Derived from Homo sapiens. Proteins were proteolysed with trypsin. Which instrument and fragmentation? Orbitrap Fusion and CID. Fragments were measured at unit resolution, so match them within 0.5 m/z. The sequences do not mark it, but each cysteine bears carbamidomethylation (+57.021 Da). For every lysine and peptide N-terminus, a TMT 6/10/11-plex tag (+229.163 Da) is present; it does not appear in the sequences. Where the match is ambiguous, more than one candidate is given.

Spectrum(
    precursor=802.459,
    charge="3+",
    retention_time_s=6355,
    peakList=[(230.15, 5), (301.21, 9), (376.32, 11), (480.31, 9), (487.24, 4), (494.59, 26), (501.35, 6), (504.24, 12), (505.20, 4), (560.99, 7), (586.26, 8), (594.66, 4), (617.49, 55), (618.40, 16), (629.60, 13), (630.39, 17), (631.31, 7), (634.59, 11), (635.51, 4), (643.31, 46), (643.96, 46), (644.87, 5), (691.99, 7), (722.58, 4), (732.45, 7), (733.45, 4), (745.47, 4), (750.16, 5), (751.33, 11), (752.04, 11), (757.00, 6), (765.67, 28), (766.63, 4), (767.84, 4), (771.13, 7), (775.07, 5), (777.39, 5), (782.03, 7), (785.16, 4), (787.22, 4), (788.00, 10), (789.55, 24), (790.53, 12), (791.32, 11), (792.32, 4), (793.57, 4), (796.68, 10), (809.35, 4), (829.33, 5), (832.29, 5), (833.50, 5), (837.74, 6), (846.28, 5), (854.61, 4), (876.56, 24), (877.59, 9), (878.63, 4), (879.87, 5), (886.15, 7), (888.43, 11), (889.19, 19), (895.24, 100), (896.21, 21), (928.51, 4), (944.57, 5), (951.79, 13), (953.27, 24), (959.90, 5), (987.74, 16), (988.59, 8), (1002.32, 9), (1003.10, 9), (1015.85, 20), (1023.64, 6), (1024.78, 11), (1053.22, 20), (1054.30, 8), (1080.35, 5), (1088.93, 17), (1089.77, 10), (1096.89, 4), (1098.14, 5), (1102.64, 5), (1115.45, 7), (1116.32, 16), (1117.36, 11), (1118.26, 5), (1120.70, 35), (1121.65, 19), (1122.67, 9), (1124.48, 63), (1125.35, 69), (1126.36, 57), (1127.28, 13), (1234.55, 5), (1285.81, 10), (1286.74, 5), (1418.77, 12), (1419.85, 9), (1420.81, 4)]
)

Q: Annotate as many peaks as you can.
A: 376.32 y1 +K; 617.49 y3 +LQ; 732.45 y4 +D; 789.55 y5 +G; 876.56 y6 +S; 1023.64 y7 +F; 1120.70 y8 +P; 560.99 y8++; 1418.77 y11 +PSN; 888.43 y12++ +K; 953.27 y13++ +E; 1053.22 y15++ +TV; 301.21 b1 +A; 501.35 b3 +TV; 630.39 b4 +E; 987.74 b5 +K; 494.59 b5++; 1285.81 b8 +PSN; 643.31 b8++; 691.99 b9++ +P; 765.67 b10++ +F; 837.74 b12++ +SG; 895.24 b13++ +D; 951.79 b14++ +L; 1015.85 b15++ +Q; 1102.64 y8-H2O; 634.59 b8-H2O++; 796.68 precursor-H2O+++; 618.40 y3 isotope; 631.31 b4 isotope; 790.53 y5 isotope; 877.59 y6 isotope; 988.59 b5 isotope; 1121.65 y8 isotope; 1286.74 b8 isotope; 1419.85 y11 isotope

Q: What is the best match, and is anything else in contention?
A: ATVEKPSNPFSGDLQK (confidence 99%)

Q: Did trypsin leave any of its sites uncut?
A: None were missed.

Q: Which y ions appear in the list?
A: y1, y3, y4, y5, y6, y7, y8, y11, y12, y13 and y15.

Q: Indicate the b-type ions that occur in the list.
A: b1, b3, b4, b5, b8, b9, b10, b12, b13, b14 and b15.

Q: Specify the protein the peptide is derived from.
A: Numb-like protein (NUMBL, Q9Y6R0), residues 588 to 603.